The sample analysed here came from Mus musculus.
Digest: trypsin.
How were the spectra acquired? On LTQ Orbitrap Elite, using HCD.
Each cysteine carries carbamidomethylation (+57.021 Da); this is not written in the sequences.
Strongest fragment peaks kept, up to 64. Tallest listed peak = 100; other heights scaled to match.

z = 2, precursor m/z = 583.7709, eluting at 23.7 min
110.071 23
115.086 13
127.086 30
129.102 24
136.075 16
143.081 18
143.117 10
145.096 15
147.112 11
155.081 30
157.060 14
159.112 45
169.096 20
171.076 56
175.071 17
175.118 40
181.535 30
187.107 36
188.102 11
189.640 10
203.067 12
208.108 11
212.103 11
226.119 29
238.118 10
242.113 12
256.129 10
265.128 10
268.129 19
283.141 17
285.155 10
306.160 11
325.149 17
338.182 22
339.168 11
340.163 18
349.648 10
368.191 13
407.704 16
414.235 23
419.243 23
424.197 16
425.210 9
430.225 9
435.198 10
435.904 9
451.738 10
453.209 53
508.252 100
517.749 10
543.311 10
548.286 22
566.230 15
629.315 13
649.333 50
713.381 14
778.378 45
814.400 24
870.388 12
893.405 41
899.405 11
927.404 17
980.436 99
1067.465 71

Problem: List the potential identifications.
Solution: {"VSSN(deam)ETEIMR": "99%"}

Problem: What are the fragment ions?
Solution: 159.112 a2, 169.096 b2-18, 175.118 y1, 187.107 b2, 256.129 b3-18, 306.160 y2, 419.243 y3, 548.286 y4, 649.333 y5, 778.378 y6, 893.405 y7, 980.436 y8, 1067.465 y9

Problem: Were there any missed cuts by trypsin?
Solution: No, none.

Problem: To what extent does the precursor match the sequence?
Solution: Computed m/z 583.7715, giving -1.1 ppm error.